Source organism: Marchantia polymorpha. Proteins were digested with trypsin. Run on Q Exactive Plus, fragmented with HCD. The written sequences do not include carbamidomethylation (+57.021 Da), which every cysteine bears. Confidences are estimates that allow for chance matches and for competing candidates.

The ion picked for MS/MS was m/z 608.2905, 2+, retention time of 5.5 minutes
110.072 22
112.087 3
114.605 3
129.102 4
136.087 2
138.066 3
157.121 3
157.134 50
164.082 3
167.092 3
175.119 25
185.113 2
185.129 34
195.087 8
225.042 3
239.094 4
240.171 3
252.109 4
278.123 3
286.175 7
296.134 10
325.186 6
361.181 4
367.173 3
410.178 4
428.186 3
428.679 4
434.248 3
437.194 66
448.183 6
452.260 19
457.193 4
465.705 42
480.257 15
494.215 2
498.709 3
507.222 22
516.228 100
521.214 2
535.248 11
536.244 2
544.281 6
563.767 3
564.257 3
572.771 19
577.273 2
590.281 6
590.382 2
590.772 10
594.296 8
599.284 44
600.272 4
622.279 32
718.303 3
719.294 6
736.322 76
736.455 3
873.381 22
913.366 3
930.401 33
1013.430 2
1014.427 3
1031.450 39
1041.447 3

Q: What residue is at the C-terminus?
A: Arginine [R].

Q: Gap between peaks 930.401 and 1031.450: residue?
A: Measured gap 101.049 versus residue mass 101.048: a match to threonine (T).

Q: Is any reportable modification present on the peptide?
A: No modification to report.

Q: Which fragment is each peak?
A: 516.228 y10++; 736.322 y7; 437.194 y8++; 157.134 a2; 599.284 prec-H2O++; 465.705 y9++; 1031.450 y10; 185.129 b2; 930.401 y9; 622.279 y6; 175.119 y1; 873.381 y8; 507.222 y10-H2O++; 110.072 imm(H); 572.771 y11++; 452.260 a5; 480.257 b5; 535.248 y5; 296.134 internal-TGH; 195.087 internal-GH; 594.296 b6; 286.175 b3; 719.294 y7-NH3; 325.186 b4-H2O; 410.178 internal-TGHN; 361.181 y3; 457.193 y9-NH3++; 428.679 y8-NH3++; 252.109 internal-HN; 1014.427 y10-NH3; 112.087 imm(R-NH3); 167.092 internal-GH-CO; 278.123 internal-TGH-H2O; 563.767 y11-H2O++; 564.257 y11-NH3++; 428.186 y8-H2O++; 577.273 b6-NH3; 1013.430 y10-H2O

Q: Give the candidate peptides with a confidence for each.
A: ALTGHNSSSGER (very high, 99%)

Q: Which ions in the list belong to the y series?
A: y1, y3, y5, y6, y7, y8, y9, y10 and y11.

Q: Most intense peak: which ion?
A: The peak at m/z 516.228 is assigned to y10++, which represents the last 10 residues (TGHNSSSGER), charge 2+.

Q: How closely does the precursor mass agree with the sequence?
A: Calc. m/z 608.2893, error +2.0 ppm.